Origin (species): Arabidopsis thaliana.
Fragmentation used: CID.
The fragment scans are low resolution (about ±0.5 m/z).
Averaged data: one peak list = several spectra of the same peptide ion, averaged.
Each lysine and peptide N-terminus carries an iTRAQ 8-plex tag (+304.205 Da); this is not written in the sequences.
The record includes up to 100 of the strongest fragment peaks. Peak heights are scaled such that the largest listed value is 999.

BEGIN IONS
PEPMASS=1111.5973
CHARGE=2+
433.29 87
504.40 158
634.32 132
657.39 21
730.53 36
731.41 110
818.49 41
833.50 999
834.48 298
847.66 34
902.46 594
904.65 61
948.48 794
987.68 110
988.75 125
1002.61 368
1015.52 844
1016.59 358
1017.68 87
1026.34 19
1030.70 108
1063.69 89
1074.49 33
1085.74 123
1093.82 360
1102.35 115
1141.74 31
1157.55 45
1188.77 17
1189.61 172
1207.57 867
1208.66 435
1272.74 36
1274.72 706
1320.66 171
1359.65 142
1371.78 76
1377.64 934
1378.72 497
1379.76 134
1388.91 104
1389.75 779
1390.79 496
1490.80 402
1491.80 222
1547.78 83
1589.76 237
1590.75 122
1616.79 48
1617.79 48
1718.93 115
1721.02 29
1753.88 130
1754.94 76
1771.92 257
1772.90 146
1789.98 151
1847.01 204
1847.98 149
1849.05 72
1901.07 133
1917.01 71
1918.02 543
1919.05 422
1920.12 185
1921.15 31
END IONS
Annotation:
* 833.50 = y(5)
* 948.48 = y(6) +D
* 1063.69 = y(7) +D
* 1207.57 = y(9) +SG
* 1320.66 = y(10) +I
* 1377.64 = y(11) +G
* 1490.80 = y(12) +I
* 1589.76 = y(13) +V
* 1718.93 = y(14) +E
* 1789.98 = y(15) +A
* 1847.01 = y(16) +G
* 433.29 = b(2) +AG
* 504.40 = b(3) +A
* 902.46 = b(7)
* 1015.52 = b(8) +I
* 1274.72 = b(11) +SGD
* 1389.75 = b(12) +D
* 1547.78 = b(14) +SA
* 657.39 = y(3)-H2O
* 1189.61 = y(9)-H2O
* 1359.65 = y(11)-H2O
* 1141.74 = b(10)-H2O
* 1371.78 = b(12)-H2O
* 1616.79 = b(15)-H2O
* 1753.88 = b(16)-H2O
* 1771.92 = b(16) or y(15)-H2O
* 834.48 = y(5) isotope
* 1016.59 = b(8) isotope
* 1208.66 = y(9) isotope
* 1378.72 = y(11) isotope
* 1390.79 = b(12) isotope
* 1491.80 = y(12) isotope
* 1590.75 = y(13) isotope
* 1754.94 = b(16)-H2O isotope
* 1847.98 = y(16) isotope
Leading candidate: AGAEVIGISGDDSASHK
Match probability: 0.99
Elemental formula: C80[13C]14H156N26[15N]2O33 | Theoretical neutral mass: 2221.1800 Da | Intensity explained: 75% | Bonds covered: 12 of 16 | Stretches of unproven order: S9-G10, S13-A14, S15-K17